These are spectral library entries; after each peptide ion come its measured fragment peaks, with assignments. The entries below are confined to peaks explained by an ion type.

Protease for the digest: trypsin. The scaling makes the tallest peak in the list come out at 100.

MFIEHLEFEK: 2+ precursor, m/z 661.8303
392.711 (3) <y6-H2O++>
401.716 (3) <y6++>
423.224 (3) <y3>
521.250 (5) <b4>
534.258 (2) <y4-H2O>
552.270 (27) <y4>
596.312 (3) <y9++>
630.309 (21) <a5>
653.317 (6) <precursor-NH3++>
658.310 (8) <b5>
665.351 (34) <y5>
771.392 (14) <b6>
784.409 (4) <y6-H2O>
802.413 (59) <y6>
900.430 (28) <b7>
913.445 (7) <y7-H2O>
931.450 (74) <y7>
1044.536 (100) <y8>
1158.536 (2) <b9-H2O>
1176.537 (5) <b9>
1191.605 (25) <y9>
1322.642 (76) <precursor>
P(correct): 99%

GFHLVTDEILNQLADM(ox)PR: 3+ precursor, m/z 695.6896
414.705 (11) <y7-H2O++>
470.237 (11) <y4-CH4SO>
534.237 (17) <y4>
605.279 (41) <y5>
655.354 (8) <b6>
684.356 (10) <b12++>
684.851 (15) <b12++ iso1>
718.344 (6) <y6>
770.391 (28) <b7>
846.412 (19) <y7>
871.430 (9) <a8>
896.454 (18) <y8-CH4SO>
899.431 (100) <b8>
943.441 (33) <y8-NH3>
960.452 (15) <y8>
994.499 (7) <b9-H2O>
1012.502 (18) <b9>
1073.553 (9) <y9>
1125.589 (7) <b10>
P(correct): 99%

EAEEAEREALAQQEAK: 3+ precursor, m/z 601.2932
302.163 (8) <y5++>
329.183 (6) <y3-H2O>
386.168 (7) <internal QQE>
441.159 (8) <b4-H2O>
459.178 (5) <b4>
475.255 (30) <y4>
486.235 (12) <internal EAER>
572.315 (15) <y10++>
585.309 (7) <y5-H2O>
603.320 (6) <y5>
628.325 (6) <y11-NH3++>
636.823 (8) <y11++>
637.323 (11) <y11++ iso1>
641.244 (5) <b6-H2O>
657.320 (6) <y6-NH3>
672.349 (49) <y12++>
674.348 (42) <y6>
787.426 (39) <y7>
797.353 (7) <b7-H2O>
815.354 (22) <b7>
858.482 (5) <y8>
901.435 (6) <precursor++>
926.370 (17) <b8-H2O>
970.467 (6) <y9-NH3>
998.421 (16) <b9-NH3>
1015.436 (5) <b9>
1016.449 (6) <b9 iso1>
1110.498 (17) <b10-H2O>
1472.743 (100) <y13>
1583.763 (38) <y14-H2O>
1601.777 (86) <y14>
1672.811 (43) <y15>
P(correct): 99%

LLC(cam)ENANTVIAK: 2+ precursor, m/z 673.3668
359.214 (3) <a3>
387.208 (3) <b3>
475.160 (3) <internal C(cam)ENA>
513.336 (3) <y5-H2O>
516.243 (3) <b4>
551.763 (3) <y10-NH3++>
560.267 (4) <y10++>
607.822 (3) <y11-H2O++>
608.320 (5) <y11-H2O++ iso1>
627.384 (3) <y6-H2O>
645.391 (14) <y6>
701.319 (4) <b6>
716.438 (12) <y7>
830.476 (80) <y8>
941.494 (14) <y9-H2O>
959.519 (29) <y9>
1015.490 (4) <b9>
1101.541 (4) <y10-H2O>
1102.522 (6) <y10-NH3>
1110.564 (6) <b10-H2O>
1111.554 (3) <b10-NH3>
1119.548 (100) <y10>
P(correct): 99%